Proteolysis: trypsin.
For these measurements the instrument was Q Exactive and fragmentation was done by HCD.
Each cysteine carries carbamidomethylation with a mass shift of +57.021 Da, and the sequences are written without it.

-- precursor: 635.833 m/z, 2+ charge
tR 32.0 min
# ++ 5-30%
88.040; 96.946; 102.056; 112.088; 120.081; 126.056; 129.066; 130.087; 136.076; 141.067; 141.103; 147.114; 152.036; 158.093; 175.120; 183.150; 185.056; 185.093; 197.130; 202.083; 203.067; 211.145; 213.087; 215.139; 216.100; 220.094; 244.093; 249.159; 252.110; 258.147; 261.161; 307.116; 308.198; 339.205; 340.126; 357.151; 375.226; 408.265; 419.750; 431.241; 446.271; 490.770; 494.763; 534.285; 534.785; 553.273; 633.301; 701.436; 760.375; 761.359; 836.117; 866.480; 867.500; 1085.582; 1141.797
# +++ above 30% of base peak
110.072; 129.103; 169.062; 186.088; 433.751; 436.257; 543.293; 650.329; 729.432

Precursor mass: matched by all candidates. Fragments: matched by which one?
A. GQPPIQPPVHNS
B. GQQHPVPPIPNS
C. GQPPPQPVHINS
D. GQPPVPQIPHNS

A. Matched b and y ions: 8 for A, 4 for B, 5 for C and 6 for D.

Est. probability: 0.99
Marked peaks:
ion	m/z
y1-H2O	88.040
immonium H	110.072
a2	158.093
b2-NH3	169.062
int(PI-CO)	183.150
b2	186.088
int(PV)	197.130
y2-H2O	202.083
y2-NH3	203.067
int(PI)	211.145
y2	220.094
int(HN)	252.110
int(PPI)	308.198
int(PIQ)	339.205
y3-NH3	340.126
y3	357.151
int(PPVH)	431.241
int(QPPI)	436.257
y9++	494.763
y10-H2O++	534.285
y10-NH3++	534.785
y10++	543.293
y5	553.273
y6-NH3	633.301
y6	650.329
y7-H2O	760.375
y7-NH3	761.359
y10	1085.582